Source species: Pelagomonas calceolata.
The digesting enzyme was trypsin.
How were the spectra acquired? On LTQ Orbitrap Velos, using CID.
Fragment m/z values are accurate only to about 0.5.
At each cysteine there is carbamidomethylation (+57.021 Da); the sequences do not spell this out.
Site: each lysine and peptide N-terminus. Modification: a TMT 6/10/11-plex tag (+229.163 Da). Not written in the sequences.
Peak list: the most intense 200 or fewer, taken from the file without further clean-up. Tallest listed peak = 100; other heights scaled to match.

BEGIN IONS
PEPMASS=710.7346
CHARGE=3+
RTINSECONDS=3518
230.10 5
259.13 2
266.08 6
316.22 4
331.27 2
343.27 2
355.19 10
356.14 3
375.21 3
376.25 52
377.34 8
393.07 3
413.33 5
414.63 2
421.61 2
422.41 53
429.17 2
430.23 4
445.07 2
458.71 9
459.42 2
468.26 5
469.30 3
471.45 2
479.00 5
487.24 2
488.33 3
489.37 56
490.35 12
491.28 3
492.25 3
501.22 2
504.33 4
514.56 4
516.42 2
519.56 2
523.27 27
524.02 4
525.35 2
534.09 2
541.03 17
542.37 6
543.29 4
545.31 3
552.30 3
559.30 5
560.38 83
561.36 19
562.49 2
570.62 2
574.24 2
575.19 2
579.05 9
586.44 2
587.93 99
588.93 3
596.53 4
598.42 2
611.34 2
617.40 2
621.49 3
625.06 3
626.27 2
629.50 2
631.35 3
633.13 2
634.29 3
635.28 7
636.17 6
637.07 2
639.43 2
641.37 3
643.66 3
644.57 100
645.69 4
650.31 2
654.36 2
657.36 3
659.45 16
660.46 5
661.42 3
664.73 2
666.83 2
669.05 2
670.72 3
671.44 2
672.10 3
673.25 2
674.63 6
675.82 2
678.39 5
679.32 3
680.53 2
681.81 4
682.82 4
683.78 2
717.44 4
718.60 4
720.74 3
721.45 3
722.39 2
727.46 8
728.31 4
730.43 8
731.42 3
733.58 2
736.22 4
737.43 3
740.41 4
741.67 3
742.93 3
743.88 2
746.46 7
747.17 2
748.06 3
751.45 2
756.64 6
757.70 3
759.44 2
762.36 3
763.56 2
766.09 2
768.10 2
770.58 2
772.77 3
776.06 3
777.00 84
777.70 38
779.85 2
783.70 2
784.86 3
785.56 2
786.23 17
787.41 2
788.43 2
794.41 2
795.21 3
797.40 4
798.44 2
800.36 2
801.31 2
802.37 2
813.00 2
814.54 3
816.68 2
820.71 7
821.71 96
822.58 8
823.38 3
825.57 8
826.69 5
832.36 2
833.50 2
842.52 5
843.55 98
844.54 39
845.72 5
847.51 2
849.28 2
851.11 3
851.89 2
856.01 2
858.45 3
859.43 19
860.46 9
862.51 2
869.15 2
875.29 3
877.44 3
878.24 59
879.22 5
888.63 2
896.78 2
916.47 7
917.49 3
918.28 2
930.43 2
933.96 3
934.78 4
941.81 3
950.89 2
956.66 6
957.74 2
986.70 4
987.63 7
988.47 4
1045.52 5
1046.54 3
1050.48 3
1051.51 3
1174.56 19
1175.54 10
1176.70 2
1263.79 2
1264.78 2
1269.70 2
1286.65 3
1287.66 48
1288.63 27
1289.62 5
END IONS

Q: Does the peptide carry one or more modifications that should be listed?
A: No reportable modification.

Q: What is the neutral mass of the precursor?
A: Mass (neutral) 2129.182 Da, computed as (m/z − 1.00728) × 3.

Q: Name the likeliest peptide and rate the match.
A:
1. IAMNAEGEELPSVALK - very strong, 99%

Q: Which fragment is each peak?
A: 376.25 [y1], 377.34 [y1 isotope], 422.41 [y6 2+], 458.71 [b7 2+], 489.37 [y2], 490.35 [y2 isotope], 523.27 [b8 2+], 545.31 [b3], 560.38 [y3], 561.36 [y3 isotope], 579.05 [b9-H2O 2+], 587.93 [b9 2+], 644.57 [b10 2+], 659.45 [y4], 660.46 [y4 isotope], 727.46 [b12-H2O 2+ or y12-H2O 2+], 730.43 [b5], 731.42 [b5 isotope], 746.46 [y5], 777.00 [b13-H2O 2+], 786.23 [b13 2+], 821.71 [b14 2+], 825.57 [y6-H2O], 826.69 [y6-H2O isotope], 843.55 [y6], 844.54 [y6 isotope], 859.43 [b6], 860.46 [b6 isotope], 878.24 [b15 2+], 916.47 [b7], 917.49 [b7 isotope], 956.66 [y7], 957.74 [y7 isotope], 1045.52 [b8], 1046.54 [b8 isotope], 1174.56 [b9], 1175.54 [b9 isotope], 1287.66 [b10], 1288.63 [b10 isotope]

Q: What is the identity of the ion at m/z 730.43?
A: mz=730.43; ion=b5; description=the first 5 residues (IAMNA), charge 1+

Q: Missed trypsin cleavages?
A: None present.

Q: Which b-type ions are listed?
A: b3, b5, b6, b7, b8, b9, b10, b13, b14 and b15.

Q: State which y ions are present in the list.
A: y1, y2, y3, y4, y5, y6 and y7.